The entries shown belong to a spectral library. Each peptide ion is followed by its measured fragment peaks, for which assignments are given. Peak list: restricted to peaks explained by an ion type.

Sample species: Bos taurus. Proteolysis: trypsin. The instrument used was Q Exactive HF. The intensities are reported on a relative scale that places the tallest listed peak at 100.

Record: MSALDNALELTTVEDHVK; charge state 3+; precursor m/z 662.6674
147.112 20 y1
157.134 55 internal AL-28
183.113 21 internal TV-18
185.129 50 internal AL
191.085 45 a2
201.068 31 b2-18
201.123 37 internal TV
215.139 32 internal LT
219.079 30 b2
230.076 17 internal DN
243.134 25 internal LE
272.107 48 b3-18
301.114 24 internal DNA
383.241 17 y3
627.304 33 y5
703.299 23 b7
726.379 27 y6
827.424 54 y7
928.471 100 y8
1041.561 36 y9
1170.592 51 y10
1283.682 39 y11
Est. probability: 0.99

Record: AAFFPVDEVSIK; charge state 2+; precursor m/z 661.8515
102.055 4 immonium E
115.086 5 a2
120.081 100 immonium F
129.102 10 y1-18
130.086 4 y1-17
143.081 9 b2
147.113 11 y1
169.134 6 internal PV-28
197.128 5 internal PV
245.128 25 internal FP
290.149 52 b3
312.154 6 internal PVD
347.228 6 y3
441.197 8 internal PVDE
443.747 32 y8^2+
446.292 3 y4
517.281 8 y9^2+
540.264 7 internal PVDEV
575.338 5 y5
627.296 5 internal PVDEVS
690.364 12 y6
789.427 6 y7
886.485 75 y8
1033.545 11 y9
Est. probability: 0.99

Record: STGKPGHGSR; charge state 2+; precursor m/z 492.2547
84.082 7 immonium K-17
110.072 9 immonium H
129.113 3 immonium R
161.093 7 a2
175.120 9 y1
186.124 63 internal GK
189.087 6 b2
228.098 5 b3-18
287.171 4 internal TGK
305.657 8 y6^2+
319.174 2 y3
356.194 6 b4-18
369.704 4 y7^2+
398.214 7 y8^2+
448.739 6 y9^2+
456.239 2 y4
483.251 8 prec-18^2+
483.735 4 prec-17^2+
513.254 5 y5
610.305 100 y6
795.421 7 y8
Est. probability: 0.99